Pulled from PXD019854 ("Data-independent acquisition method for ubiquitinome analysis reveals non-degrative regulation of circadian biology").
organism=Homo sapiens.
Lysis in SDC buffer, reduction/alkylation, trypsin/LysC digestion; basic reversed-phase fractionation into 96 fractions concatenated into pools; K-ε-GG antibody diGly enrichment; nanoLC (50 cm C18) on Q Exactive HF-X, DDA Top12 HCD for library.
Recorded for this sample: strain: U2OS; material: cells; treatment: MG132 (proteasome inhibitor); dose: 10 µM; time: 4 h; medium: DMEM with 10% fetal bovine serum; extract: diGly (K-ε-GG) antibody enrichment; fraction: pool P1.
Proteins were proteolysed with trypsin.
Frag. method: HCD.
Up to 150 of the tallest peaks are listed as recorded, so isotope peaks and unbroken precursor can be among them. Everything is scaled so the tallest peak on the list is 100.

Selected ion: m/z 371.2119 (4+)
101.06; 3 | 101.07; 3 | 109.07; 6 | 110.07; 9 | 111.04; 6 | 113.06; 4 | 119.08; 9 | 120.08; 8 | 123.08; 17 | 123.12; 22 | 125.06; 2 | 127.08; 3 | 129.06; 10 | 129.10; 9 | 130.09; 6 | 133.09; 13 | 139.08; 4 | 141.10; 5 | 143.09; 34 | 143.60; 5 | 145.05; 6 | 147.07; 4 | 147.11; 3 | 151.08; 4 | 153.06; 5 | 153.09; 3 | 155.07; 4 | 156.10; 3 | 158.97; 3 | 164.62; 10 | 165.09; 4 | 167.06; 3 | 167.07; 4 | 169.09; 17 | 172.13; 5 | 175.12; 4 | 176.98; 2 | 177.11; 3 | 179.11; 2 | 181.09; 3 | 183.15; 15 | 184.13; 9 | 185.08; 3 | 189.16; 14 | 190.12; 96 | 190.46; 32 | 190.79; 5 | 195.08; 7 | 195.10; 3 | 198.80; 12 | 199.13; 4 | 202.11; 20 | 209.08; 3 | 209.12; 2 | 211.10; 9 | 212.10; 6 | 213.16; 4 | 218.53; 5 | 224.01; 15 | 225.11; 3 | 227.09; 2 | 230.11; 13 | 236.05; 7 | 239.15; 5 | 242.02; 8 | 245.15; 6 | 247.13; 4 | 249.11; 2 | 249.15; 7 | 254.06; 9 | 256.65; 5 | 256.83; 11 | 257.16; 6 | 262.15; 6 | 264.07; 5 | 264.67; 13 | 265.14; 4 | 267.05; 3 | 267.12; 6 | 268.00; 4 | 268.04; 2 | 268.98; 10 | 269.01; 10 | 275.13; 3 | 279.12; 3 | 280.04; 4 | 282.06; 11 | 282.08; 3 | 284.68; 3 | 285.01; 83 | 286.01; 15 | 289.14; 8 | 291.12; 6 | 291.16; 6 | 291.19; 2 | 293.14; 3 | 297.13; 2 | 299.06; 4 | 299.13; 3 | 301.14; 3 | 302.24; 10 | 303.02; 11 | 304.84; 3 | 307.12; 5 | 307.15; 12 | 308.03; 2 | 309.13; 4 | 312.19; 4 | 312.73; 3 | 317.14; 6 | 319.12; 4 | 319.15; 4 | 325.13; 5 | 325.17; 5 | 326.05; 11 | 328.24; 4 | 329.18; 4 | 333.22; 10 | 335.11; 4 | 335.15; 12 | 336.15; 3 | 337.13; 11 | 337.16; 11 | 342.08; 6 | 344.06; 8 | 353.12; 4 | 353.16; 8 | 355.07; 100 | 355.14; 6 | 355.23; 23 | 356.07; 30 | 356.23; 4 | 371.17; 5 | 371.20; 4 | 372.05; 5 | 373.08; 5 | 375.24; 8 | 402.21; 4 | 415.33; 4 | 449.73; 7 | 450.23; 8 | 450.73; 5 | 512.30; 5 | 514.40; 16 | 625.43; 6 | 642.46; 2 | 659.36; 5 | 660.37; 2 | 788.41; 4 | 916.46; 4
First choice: K[GG]LPIQEFHLSR
Reliability: high, 90%
Mods: a diglycine remnant of ubiquitin on K1
Theoretical neutral mass: 1480.8150 Da
Precursor mass error: +2.3 ppm
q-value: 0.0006
Organism: Homo sapiens
Measured neutral mass: 1480.818 Da
Stretches of unproven order: K1-L2, P3-I4
Matched peaks:
m/z 101.07: imm. Q
m/z 110.07: imm. H
m/z 120.08: imm. F
m/z 175.12: y1
m/z 256.65: y4++
m/z 262.15: y2
m/z 328.24: a2
m/z 356.23: b2
m/z 375.24: y3
m/z 449.73: y7-H2O++
m/z 450.23: y7-NH3++
m/z 450.73: y7-NH3++ isotope
m/z 512.30: y4
m/z 659.36: y5
m/z 660.37: y5 isotope
m/z 788.41: y6
m/z 916.46: y7